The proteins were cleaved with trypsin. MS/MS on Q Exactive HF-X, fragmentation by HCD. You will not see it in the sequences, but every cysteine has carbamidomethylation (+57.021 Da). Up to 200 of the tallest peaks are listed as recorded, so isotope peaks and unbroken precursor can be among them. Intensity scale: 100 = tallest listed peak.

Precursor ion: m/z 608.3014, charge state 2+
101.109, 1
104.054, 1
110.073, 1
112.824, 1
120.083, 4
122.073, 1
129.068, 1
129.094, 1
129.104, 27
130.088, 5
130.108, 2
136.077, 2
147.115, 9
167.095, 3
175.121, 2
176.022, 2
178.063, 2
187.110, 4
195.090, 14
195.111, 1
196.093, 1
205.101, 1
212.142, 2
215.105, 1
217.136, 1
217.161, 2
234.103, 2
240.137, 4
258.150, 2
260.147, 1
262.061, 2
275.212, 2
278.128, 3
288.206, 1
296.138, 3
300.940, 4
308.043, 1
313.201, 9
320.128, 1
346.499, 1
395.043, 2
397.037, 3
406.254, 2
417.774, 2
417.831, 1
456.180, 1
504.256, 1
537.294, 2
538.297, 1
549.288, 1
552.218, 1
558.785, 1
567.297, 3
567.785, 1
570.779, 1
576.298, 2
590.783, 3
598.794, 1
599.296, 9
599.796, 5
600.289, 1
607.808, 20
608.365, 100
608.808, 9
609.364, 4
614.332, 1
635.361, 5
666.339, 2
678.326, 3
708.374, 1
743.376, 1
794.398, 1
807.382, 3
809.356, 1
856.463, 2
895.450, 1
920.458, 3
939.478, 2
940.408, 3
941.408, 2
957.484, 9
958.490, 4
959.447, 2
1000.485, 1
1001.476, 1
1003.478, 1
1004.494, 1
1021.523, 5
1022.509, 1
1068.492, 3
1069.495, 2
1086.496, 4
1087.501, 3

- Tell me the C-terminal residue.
  It is arginine (R).

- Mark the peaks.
  175.12 is y1 | 288.21 is y2 | 549.29 is y4 | 678.33 is y5 | 807.38 is y6 | 920.46 is y7 | 1021.52 is y8 | 195.09 is b2 | 296.14 is b3 | 614.33 is y5-CH4SO | 743.38 is y6-CH4SO | 856.46 is y7-CH4SO | 1004.49 is y8-NH3 | 570.78 is y9-H2O++ | 278.13 is b3-H2O | 167.10 is a2 | 576.30 is precursor-CH4SO++ | 599.30 is precursor-H2O++ | 104.05 is imm. M | 110.07 is imm. H | 196.09 is b2 13C | 599.80 is precursor-H2O++ 13C

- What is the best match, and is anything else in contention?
  GHTLEENM[+15.9949]LR 0.99